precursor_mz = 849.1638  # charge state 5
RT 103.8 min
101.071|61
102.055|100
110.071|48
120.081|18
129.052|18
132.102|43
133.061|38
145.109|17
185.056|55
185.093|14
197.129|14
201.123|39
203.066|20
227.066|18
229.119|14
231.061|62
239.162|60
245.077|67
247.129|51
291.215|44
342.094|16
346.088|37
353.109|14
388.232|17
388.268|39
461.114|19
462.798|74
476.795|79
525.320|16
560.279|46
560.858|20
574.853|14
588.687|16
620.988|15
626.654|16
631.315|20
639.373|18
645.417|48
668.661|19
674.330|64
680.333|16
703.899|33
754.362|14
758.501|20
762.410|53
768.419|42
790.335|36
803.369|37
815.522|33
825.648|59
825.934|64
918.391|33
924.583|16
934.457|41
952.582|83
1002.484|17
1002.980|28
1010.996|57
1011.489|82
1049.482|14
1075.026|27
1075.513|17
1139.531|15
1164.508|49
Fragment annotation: 102.055 (imm(E)), 952.582 (b6), 476.795 (b6++), 825.934 (b12++), 101.071 (imm(Q)), 1010.996 (b16-H3PO4++), 762.410 (y5), 247.129 (y2), 1164.508 (y9), 645.417 (b3), 110.071 (imm(H)), 560.279 (int(DGDK[+144.1021])), 132.102 (y1), 768.419 (b11++), 934.457 (y7), 346.088 (int(DDD)), 815.522 (b5), 703.899 (b10++), 1075.026 (b17-H3PO4++), 631.315 (int(DK[+144.1021]DQ)), 758.501 (b4), 461.114 (int(DDDD)), 639.373 (b9++), 145.109 (cleaved tag), 924.583 (a6), 525.320 (b7++), 1139.531 (b18-H3PO4++), 574.853 (b8++), 229.119 (y2-H2O), 1049.482 (y8)
Possible identities:
1) [+144.1021]-LK[+144.1021]DLGHPVEEEDES[+79.9663]GDQEDDDDEIDDGDK[+144.1021]DQDI (0.99)
Mods: an iTRAQ 4-plex tag on the N-terminus, an iTRAQ 4-plex tag on K2, phosphorylation on S14 and an iTRAQ 4-plex tag on K29; Monoisotopic mass: 4240.7818 Da; Explained intensity: 51%; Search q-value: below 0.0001; Protein match: General vesicular transport factor p115 (Uso1, Q9Z1Z0); Position in protein: 927-959

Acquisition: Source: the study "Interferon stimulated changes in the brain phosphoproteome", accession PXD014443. Material from Mus musculus was analysed. Sample conditions: material: primary astrocytes; extract: singly phosphorylated peptides; fraction: 2. The protease here was trypsin. Spectra were acquired on Q Exactive.